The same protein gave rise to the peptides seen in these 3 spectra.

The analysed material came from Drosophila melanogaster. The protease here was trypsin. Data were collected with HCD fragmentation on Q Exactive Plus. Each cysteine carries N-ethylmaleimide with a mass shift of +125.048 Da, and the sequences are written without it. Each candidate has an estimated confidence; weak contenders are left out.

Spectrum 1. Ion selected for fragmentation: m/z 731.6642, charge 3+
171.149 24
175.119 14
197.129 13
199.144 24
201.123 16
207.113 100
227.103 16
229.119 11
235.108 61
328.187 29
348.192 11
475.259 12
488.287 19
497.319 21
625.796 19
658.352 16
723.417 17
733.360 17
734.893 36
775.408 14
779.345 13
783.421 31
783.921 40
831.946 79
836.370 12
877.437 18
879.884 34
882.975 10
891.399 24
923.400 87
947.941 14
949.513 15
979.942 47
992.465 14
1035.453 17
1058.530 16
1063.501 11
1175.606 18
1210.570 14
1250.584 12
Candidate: SFISSNAEM(ox)FADTENETRK (confident, 99%)
Fragment assignments:
- a2, 207.113
- y16(2+), 923.400
- b2, 235.108
- y17(2+), 979.942
- y15(2+), 879.884
- y16-CH4SO(2+), 891.399
- y7, 877.437
- internal-IS, 201.123
- y8, 992.465
- y10, 1210.570
- y17-CH4SO(2+), 947.941
- y13(2+), 779.345
- b3, 348.192
- y9, 1063.501

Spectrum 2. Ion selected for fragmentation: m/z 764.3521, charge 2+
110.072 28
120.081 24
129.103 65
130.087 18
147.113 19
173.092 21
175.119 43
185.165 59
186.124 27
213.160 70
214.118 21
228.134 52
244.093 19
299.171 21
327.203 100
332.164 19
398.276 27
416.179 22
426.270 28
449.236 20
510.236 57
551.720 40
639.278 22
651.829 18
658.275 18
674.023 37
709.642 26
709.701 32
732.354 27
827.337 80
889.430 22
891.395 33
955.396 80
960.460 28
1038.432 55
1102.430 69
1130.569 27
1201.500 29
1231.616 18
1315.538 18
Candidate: VLNVM(ox)QGMESM(ox)TR (confident, 99%)
Fragment assignments:
- b3, 327.203
- y7, 827.337
- y8, 955.396
- b2, 213.160
- y9, 1102.430
- a2, 185.165
- y4, 510.236
- y9-CH4SO, 1038.432
- internal-LN, 228.134
- y1, 175.119
- y9(2+), 551.720
- y8-CH4SO, 891.395
- y10, 1201.500
- b4, 426.270
- a4, 398.276
- p-CH4SO(2+), 732.354
- internal-NV-CO, 186.124
- y5, 639.278
- b8, 889.430
- internal-NV, 214.118
- y11, 1315.538
- y11(2+), 658.275

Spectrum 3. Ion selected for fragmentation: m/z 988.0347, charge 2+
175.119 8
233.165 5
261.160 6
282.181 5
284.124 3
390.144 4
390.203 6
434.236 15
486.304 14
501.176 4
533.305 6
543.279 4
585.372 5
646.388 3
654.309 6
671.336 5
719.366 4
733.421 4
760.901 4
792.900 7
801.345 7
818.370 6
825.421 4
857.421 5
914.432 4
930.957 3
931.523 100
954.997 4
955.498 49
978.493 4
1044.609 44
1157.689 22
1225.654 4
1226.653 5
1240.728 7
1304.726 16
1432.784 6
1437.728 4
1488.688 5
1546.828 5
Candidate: VSIENQM(ox)ILPTSLVSTAR (confident, 99%)
Fragment assignments:
- y9, 931.523
- y10, 1044.609
- y11, 1157.689
- y12, 1304.726
- y4, 434.236
- y1, 175.119
- b7-NH3, 801.345
- y12-CH4SO, 1240.728
- y5, 533.305
- y13, 1432.784
- b7, 818.370
- b6-NH3, 654.309
- b3-H2O, 282.181
- y14, 1546.828
- b6, 671.336
- y7, 733.421
- b8-NH3, 914.432
- b5, 543.279
- internal-NQM(ox), 390.144
- y6, 646.388

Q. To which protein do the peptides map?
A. E3 ubiquitin-protein ligase UBR1 (Ubr1, Q9VX91).